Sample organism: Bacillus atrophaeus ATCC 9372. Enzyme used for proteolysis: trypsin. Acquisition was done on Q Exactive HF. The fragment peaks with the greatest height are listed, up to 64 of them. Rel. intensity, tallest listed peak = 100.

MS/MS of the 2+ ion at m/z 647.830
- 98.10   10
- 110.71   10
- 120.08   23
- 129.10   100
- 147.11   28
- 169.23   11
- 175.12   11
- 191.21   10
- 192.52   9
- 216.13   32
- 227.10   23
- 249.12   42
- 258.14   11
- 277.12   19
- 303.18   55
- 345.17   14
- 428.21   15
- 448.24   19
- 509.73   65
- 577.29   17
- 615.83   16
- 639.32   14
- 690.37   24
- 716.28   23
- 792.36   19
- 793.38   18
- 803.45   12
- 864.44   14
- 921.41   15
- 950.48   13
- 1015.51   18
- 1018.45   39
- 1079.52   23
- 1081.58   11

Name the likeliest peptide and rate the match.
SKEM[Oxidation]ILEATEK
Reliability: near certain, 99%

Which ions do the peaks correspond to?
129.10: y1-18, 147.11: y1, 216.13: b2, 258.14: y2-18, 345.17: b3, 428.21: b4-64, 448.24: y4, 577.29: y5, 615.83: prec-64^2, 639.32: prec-17^2, 690.37: y6, 803.45: y7, 950.48: y8, 1079.52: y9

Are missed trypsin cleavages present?
Yes, 1; the enzyme did not cut after K2.

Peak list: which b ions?
b2 and b3.

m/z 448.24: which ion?
What appears at m/z 448.24 is y4, namely the last 4 residues (ATEK), charge 1+.

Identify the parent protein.
Fumarate hydratase class II (fumC, A0ABM5M0W0), residues 209 to 219.